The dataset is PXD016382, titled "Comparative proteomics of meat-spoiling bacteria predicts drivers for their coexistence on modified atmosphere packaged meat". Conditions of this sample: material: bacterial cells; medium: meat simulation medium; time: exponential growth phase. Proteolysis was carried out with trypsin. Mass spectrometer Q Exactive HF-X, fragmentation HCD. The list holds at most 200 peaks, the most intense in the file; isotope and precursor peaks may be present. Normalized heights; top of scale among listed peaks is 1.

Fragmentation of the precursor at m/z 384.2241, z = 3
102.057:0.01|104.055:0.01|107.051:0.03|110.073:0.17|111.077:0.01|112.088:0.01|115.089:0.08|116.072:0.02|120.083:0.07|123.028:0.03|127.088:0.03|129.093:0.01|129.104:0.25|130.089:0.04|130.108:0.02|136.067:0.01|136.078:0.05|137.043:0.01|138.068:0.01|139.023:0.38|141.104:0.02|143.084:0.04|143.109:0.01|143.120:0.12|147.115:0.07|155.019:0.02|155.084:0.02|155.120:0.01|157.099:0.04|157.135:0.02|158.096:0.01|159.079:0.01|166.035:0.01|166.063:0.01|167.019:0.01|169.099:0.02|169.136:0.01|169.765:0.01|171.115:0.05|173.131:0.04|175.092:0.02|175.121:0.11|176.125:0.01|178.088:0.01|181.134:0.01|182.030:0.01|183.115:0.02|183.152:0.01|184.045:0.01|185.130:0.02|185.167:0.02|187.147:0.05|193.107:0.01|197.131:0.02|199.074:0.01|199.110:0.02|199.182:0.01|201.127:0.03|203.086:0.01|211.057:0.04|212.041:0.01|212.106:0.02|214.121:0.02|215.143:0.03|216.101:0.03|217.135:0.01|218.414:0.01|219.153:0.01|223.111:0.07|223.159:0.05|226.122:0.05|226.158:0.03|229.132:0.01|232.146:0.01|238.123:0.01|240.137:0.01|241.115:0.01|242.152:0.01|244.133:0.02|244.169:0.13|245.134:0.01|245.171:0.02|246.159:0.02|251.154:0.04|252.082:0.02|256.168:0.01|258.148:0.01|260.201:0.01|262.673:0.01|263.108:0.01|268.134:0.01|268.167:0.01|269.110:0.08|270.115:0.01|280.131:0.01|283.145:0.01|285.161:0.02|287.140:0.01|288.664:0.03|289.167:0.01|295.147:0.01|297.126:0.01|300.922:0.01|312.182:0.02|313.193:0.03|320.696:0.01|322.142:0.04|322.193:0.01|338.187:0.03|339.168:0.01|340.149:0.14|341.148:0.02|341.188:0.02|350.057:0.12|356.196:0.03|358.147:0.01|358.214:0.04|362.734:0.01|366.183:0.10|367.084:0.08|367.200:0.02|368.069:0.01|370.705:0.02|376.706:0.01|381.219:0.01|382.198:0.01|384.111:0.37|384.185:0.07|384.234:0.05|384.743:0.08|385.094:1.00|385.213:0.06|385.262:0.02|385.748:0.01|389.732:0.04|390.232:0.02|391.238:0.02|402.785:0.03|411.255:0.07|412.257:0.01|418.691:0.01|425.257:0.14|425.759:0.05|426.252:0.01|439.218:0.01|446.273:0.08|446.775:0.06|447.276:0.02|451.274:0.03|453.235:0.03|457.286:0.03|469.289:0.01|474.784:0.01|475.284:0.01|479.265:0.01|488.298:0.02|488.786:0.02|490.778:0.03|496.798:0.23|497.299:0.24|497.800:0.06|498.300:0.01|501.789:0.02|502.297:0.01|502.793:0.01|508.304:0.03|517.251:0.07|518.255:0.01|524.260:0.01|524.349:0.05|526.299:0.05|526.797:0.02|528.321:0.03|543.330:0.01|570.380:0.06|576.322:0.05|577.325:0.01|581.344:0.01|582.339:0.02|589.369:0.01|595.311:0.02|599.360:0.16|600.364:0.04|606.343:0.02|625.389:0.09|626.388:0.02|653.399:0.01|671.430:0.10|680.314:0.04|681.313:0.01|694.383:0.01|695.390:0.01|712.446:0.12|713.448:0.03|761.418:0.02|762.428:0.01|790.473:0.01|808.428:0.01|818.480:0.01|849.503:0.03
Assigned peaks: [(104.06, "immonium M"), (110.07, "immonium H"), (111.08, "immonium H isotope"), (129.10, "y1-H2O+"), (130.09, "y1-NH3+"), (130.11, "y1-H2O+ isotope"), (143.12, "a2+"), (147.12, "y1+"), (171.12, "b2+"), (226.16, "y2-H2O+"), (242.15, "int(AAV)"), (244.17, "y2+"), (245.17, "y2+ isotope"), (256.17, "int(IAA)"), (285.16, "int(AVN)"), (322.19, "int(HIA)"), (340.15, "int(AMH)"), (341.19, "y3-NH3+"), (356.20, "int(AAVN)"), (358.21, "y3+"), (382.20, "int(MHI)"), (425.26, "y8++"), (425.76, "y8++ isotope"), (439.22, "b4+"), (453.24, "int(AMHI)"), (457.29, "y4+"), (490.78, "y9++"), (526.30, "y10++"), (526.80, "y10++ isotope"), (528.32, "y5+"), (599.36, "y6+"), (600.36, "y6+ isotope"), (694.38, "b7+"), (695.39, "b7+ isotope"), (712.45, "y7+"), (713.45, "y7+ isotope"), (849.50, "y8+")]
Top hit: VAMHIAAVNPK
Confidence: firm
Close rivals: none
Mods: none | Monoisotopic mass: 1149.6328 Da | Precursor mass error: +15.3 ppm | Matched intensity: 25% | Bond coverage: 10 of 10 | From protein: Elongation factor Ts (tsf, A0A1D2K631) | Protein's organism: Brochothrix thermosphacta | Neutral mass: 1149.650 Da | Order taken from the database: none